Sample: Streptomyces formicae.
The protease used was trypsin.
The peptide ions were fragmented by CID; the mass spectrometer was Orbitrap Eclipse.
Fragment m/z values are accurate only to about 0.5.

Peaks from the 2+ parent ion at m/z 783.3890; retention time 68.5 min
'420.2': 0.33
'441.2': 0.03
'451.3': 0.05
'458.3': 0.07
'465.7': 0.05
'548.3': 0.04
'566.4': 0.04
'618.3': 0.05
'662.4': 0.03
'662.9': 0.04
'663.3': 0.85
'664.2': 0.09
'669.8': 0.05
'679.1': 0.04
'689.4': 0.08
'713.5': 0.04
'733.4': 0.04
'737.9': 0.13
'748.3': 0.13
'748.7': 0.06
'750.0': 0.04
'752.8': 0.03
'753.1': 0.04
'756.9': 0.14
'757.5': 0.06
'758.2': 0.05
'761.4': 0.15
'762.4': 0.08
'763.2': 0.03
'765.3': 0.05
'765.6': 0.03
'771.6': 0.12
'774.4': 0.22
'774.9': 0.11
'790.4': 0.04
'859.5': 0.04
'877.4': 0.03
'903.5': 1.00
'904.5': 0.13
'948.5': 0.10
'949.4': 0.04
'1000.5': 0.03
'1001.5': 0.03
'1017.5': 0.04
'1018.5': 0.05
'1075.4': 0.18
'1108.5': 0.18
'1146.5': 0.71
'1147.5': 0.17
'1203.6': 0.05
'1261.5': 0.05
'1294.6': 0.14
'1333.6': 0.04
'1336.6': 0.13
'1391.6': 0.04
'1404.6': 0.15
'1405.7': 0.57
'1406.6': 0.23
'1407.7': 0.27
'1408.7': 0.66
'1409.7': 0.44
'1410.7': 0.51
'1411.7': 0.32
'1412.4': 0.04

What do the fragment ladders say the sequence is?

Precursor m/z = 783.3890, charge = 2+, neutral mass = 1564.763 Da.

y series from the C-terminal end, starting value H2O + H+ (19.018):
y? 458.3: +439.3 = an unread stretch
y? 618.3: +160.0 = C(+57.02)
y? 689.4: +71.1 = A
y? 790.4: +101.0 = T
y? 903.5: +113.1 = L/I
y? 1018.5: +115.0 = D
y? 1075.4: +56.9 = G
y? 1146.5: +71.1 = A
From the final y ion to the whole peptide (MH+): 419.3 = D with the terminal +304.21

b ladder as read from the N-terminus, with a proton (1.007) as the base:
b1 420.2: +419.2 = D with the terminal +304.21
b? 548.3: +128.1 = a gap (could be Q, or A + G, in either order)
b? 663.3: +115.0 = D
b? 877.4: +214.1 = a gap (could be D + V, or L/I + T, in either order)
b? 948.5: +71.1 = A
b? 1108.5: +160.0 = C(+57.02)
b? 1294.6: +186.1 = W
b? 1391.6: +97.0 = P
Last b ion to whole peptide (MH+, less water): 156.2 = R

Sequence matched: [TMTpro]-DAGDLTAC[Carbamidomethyl]WPR (theoretical mass 1564.763 Da). These steps cannot tell L from I.

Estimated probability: 0.99
Annotated peaks: {"420.2": "b(1)", "441.2": "y(3)-17", "458.3": "y(3)", "548.3": "b(3)", "618.3": "y(4)", "663.3": "b(4)", "664.2": "b(4) iso1", "689.4": "y(5)", "774.4": "prec-18(2+)", "790.4": "y(6)", "859.5": "b(6)-18", "877.4": "b(6)", "903.5": "y(7)", "904.5": "y(7) iso1", "948.5": "b(7)", "949.4": "b(7) iso1", "1000.5": "y(8)-18", "1018.5": "y(8)", "1075.4": "y(9)", "1108.5": "b(8)", "1146.5": "y(10)", "1147.5": "y(10) iso1", "1294.6": "b(9)", "1391.6": "b(10)"}